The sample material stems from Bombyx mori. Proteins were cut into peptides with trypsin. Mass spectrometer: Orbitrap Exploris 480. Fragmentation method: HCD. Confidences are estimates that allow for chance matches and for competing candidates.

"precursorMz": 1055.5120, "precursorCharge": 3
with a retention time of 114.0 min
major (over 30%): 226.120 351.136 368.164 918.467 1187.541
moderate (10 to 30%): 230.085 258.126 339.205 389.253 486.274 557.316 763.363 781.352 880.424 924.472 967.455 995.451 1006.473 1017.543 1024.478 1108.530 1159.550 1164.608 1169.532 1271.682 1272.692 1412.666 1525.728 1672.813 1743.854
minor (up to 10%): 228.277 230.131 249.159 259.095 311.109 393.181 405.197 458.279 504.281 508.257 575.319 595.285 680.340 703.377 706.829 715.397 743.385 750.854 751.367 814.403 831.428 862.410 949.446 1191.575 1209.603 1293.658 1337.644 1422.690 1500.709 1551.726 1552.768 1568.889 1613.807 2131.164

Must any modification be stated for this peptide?
No modification to report.

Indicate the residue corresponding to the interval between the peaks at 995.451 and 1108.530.
Gap of 113.079 observed, consistent with residue mass 113.084 for leucine or isoleucine (L/I).

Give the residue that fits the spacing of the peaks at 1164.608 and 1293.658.
Spacing 129.050 -> glutamate (E), residue mass 129.043.

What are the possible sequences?
NSDLLHDAEITQYIEEEFVSQQADTIR
Certainty: 99%

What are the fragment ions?
mz,ion
389.25,y3
393.18,internal TQY
486.27,y4-18
504.28,y4
557.32,y5-18
575.32,y5
680.34,b6
703.38,y6
750.85,b13^2
814.40,y7-17
831.43,y7
918.47,y8
967.46,a9
995.45,b9
1017.54,y9
1108.53,b10
1164.61,y10
1191.58,b11-18
1209.60,b11
1293.66,y11
1337.64,b12
1422.69,y12
1500.71,b13
1525.73,y26^2
1551.73,y13
1613.81,b14